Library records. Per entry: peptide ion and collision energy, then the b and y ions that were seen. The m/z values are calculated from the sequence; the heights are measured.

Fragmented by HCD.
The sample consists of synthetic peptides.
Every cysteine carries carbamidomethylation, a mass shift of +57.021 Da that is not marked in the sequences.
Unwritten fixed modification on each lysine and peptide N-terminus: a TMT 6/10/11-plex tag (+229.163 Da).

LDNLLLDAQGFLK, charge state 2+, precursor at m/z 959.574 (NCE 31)
343.254 29 b_1
376.276 73 y_1
458.281 86 b_2
489.360 33 y_2
572.324 31 b_3
636.428 13 y_3
685.408 52 b_4
693.450 44 y_4
798.492 61 b_5
821.508 19 y_5
892.545 100 y_6
911.576 38 b_6
1007.572 43 y_7
1026.603 83 b_7
1097.640 14 b_8
1120.656 33 y_8
1225.699 13 b_9
1233.740 22 y_9
1282.720 7 b_10
1346.824 7 y_10
1429.789 11 b_11
1460.867 22 y_11
1542.873 11 b_12
1575.894 10 y_12

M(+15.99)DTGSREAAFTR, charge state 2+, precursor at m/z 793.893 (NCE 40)
175.119 76 y_1
276.167 5 y_2
423.235 6 y_3
425.730 12 y_7++
492.233 4 b_2
494.272 11 y_4
497.757 67 y_9++
548.281 100 y_10++
565.309 31 y_5
582.779 16 b_9++
605.794 10 y_11++
694.352 22 y_6
994.506 10 y_9
1095.554 7 y_10
1210.581 8 y_11

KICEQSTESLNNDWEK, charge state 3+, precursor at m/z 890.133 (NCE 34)
294.218 7 b_1++
350.760 6 b_2++
376.276 79 y_1
430.775 13 b_3++
495.296 36 b_4++
505.318 60 y_2
559.326 58 b_5++
587.428 20 b_1
602.842 53 b_6++
653.365 38 b_7++
691.398 86 y_3
700.512 8 b_2
717.887 100 b_8++
761.403 98 b_9++
806.425 34 y_4
817.945 16 b_10++
860.543 3 b_3
874.966 23 b_11++
920.468 26 y_5
931.988 7 b_12++
989.501 20 b_13++
1034.510 35 y_6
1117.644 8 b_5
1147.594 10 y_7
1204.676 4 b_6
1234.627 11 y_8
1305.724 2 b_7
1363.669 4 y_9
1434.766 5 b_8
1521.798 2 b_9
1551.749 2 y_11

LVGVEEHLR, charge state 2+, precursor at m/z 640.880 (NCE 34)
175.119 92 y_1
288.203 12 y_2
343.254 100 b_1
425.262 68 y_3
442.323 42 b_2
497.282 62 b_7++
499.344 20 b_3
553.824 16 b_8++
554.305 45 y_4
598.413 24 b_4
683.347 11 y_5
727.455 48 b_5
782.416 6 y_6
839.437 54 y_7
856.498 80 b_6
938.505 84 y_8
993.557 26 b_7
1106.641 16 b_8

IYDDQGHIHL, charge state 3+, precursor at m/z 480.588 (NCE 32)
132.102 42 y_1
260.156 24 y_4++
269.161 95 y_2
288.666 19 y_5++
343.254 93 b_1
352.696 8 y_6++
382.245 29 y_3
410.209 10 y_7++
506.318 70 b_2
519.304 15 y_4
529.759 62 b_7++
549.254 1 y_9++
576.325 42 y_5
586.301 15 b_8++
621.345 100 b_3
654.830 9 b_9++
736.371 95 b_4
819.411 3 y_7
864.430 8 b_5
921.452 21 b_6
934.438 2 y_8
1058.510 6 b_7
1097.501 2 y_9
1171.594 3 b_8

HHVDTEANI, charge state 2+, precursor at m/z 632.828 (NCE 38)
246.145 19 y_2
317.182 6 y_3
359.695 97 b_4++
367.229 53 b_1
410.219 43 b_5++
474.740 100 b_6++
504.288 85 b_2
510.259 49 b_7++
567.281 15 b_8++
603.356 50 b_3
718.383 43 b_4
819.431 8 b_5
948.474 29 b_6
1019.511 15 b_7